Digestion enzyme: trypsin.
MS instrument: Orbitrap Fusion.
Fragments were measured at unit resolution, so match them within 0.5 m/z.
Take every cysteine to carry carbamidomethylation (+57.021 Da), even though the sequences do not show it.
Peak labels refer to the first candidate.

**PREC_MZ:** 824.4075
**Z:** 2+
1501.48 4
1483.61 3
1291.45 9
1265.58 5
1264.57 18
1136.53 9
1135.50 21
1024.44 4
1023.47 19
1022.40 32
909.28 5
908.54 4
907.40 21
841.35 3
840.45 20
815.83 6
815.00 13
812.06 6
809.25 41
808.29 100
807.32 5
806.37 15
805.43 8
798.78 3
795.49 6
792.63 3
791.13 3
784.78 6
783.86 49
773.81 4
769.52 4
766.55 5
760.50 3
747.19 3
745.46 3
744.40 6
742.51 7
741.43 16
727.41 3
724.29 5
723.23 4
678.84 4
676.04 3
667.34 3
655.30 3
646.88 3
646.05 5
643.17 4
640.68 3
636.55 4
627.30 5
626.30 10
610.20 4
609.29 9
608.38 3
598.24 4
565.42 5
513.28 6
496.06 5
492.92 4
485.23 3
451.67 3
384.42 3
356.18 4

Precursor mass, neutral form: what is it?
The calculation (m/z − 1.00728) × 2 returns 1646.800 Da.

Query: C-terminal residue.
That is lysine (K).

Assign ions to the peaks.
808.29 y7 | 809.25 y7 13C | 1022.40 y9 | 907.40 y8 | 1135.50 y10 | 840.45 b8 | 1023.47 y9 13C | 1264.57 y11 | 741.43 b7 | 626.30 b6 | 609.29 b6-NH3 | 1136.53 y10 13C | 742.51 b7 13C | 513.28 b5 | 724.29 b7-NH3 | 1265.58 y11 13C | 627.30 b6 13C | 598.24 a6 | 610.20 b6-NH3 13C | 908.54 y8 13C | 356.18 a4 | 608.38 b6-H2O | 841.35 b8 13C | 485.23 a5 | 1483.61 b14-H2O

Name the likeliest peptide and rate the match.
1) VANVEIDVPAM(+15.99)M(+15.99)AQK (firm)

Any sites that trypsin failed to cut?
No.